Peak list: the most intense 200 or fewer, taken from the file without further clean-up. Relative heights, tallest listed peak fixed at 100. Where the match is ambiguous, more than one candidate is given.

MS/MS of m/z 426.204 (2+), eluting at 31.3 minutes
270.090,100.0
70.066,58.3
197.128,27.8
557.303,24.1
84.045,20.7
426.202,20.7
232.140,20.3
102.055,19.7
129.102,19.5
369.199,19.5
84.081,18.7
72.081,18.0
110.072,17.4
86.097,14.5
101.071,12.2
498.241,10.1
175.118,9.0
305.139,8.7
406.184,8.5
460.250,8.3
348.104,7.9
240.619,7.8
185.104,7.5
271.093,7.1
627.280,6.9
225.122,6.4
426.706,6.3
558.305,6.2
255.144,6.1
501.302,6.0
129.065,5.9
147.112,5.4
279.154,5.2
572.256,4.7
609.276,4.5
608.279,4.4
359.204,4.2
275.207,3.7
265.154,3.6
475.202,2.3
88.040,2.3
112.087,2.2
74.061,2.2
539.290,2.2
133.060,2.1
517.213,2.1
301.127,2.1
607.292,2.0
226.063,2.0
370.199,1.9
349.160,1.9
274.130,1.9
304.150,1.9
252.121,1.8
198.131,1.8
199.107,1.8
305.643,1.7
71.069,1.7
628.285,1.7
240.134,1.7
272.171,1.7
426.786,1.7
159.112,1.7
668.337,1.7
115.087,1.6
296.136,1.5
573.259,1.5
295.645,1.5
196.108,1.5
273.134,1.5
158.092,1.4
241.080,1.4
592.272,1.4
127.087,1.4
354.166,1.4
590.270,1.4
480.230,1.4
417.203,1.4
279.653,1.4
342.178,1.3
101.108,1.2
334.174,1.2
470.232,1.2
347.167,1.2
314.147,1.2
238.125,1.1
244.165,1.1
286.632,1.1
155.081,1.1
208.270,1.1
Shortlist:
#1 (pyro)-QIEEHGR, firm
Formula: C35H54N12O13
Explained intensity: 38%
Neutral mass: 850.393 Da
Order not shown by the fragments: Q1-I2
Annotated peaks:
* 175.118 = y1+
* 232.140 = y2+
* 369.199 = y3+
* 498.241 = y4+
* 627.280 = y5+
* 314.147 = y5++
* 225.122 = b2+
* 354.166 = b3+
* 158.092 = y1-NH3+
* 480.230 = y4-H2O+
* 240.619 = y4-H2O++
* 609.276 = y5-H2O+
* 305.139 = y5-H2O++
* 84.045 = a1+
* 197.128 = a2+
* 417.203 = precursor-H2O++
* 426.202 = precursor++
* 86.097 = L/I immonium
* 101.071 = Q immonium
* 102.055 = E immonium
* 110.072 = H immonium
* 112.087 = R-NH3 immonium
* 198.131 = a2+ iso1
* 305.643 = y5-H2O++ iso1
* 370.199 = y3+ iso1
* 426.706 = precursor++ iso1
* 628.285 = y5+ iso1
Probable co-eluting peptide: GPHGGPSQPTSPR, 3+, precursor 425.55. Ions: b2+ 155.081, y2+ 272.171, b4+ 349.160, y3+ 359.204, b5+ 406.184, y4+ 460.250, y5+ 557.303, b7+ 590.270

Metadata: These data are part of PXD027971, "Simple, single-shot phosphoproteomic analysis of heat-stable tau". Species listed for the study: Macaca mulatta and Rattus norvegicus. Recorded for this sample: material: dorsolateral prefrontal cortex; time: 25.3 years of age; age group: aged; extract: heat-stable fraction, total lysate (unenriched). The proteins had been digested by trypsin. The mass spectrometer used for acquisition was Q Exactive.